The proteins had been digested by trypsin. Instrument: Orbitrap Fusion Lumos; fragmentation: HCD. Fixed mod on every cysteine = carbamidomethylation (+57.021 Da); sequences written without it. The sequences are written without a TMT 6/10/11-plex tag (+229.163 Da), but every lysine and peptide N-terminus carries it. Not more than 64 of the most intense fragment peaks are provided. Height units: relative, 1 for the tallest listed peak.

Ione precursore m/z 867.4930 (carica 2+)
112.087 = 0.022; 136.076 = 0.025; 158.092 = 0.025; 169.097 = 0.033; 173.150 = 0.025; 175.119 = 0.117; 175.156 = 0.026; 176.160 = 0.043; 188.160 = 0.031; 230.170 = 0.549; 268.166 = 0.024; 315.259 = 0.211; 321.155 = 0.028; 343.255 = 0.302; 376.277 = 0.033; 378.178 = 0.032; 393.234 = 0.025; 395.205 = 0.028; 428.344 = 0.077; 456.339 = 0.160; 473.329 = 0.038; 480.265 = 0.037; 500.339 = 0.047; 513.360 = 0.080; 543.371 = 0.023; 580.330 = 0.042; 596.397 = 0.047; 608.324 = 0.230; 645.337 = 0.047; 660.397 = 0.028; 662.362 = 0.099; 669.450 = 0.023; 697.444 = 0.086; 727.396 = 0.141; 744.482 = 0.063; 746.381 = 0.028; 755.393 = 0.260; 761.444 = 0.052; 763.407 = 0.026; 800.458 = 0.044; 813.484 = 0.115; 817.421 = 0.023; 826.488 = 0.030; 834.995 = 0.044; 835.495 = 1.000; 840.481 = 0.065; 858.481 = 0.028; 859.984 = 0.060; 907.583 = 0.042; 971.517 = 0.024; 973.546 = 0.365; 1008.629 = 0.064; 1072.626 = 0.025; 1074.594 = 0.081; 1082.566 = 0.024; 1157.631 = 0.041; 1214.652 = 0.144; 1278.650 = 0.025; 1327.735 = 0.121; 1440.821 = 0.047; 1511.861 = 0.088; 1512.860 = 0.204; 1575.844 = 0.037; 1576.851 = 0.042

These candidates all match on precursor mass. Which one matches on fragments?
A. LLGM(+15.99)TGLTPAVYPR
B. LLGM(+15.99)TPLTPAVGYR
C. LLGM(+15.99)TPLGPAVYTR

B, which is LLGM(+15.99)TPLTPAVGYR. Ion types: b and y; matched: 9 for A, 13 for B and 11 for C.

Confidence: secure
Labelled peaks:
p-CH4SO²⁺: 835.495
intact tag: 230.170
y9: 973.546
b1: 343.255
a1: 315.259
b2: 456.339
y12-CH4SO: 1214.652
y13-CH4SO: 1327.735
y1: 175.119
y6: 662.362
b5-CH4SO: 697.444
y10: 1074.594
b3: 513.360
a2: 428.344
b6-H2O: 840.481
b8-CH4SO: 1008.629
b5: 761.444
b4-CH4SO: 596.397
y6-NH3: 645.337
b7-CH4SO: 907.583
y11-CH4SO: 1157.631
y3-NH3: 378.178
y2-NH3: 321.155
y7-NH3: 746.381
y3: 395.205
b4: 660.397
y7: 763.407
y1-NH3: 158.092
y12: 1278.650
Y immonium: 136.076
b8: 1072.626
int PAV: 268.166
R-NH3 immonium: 112.087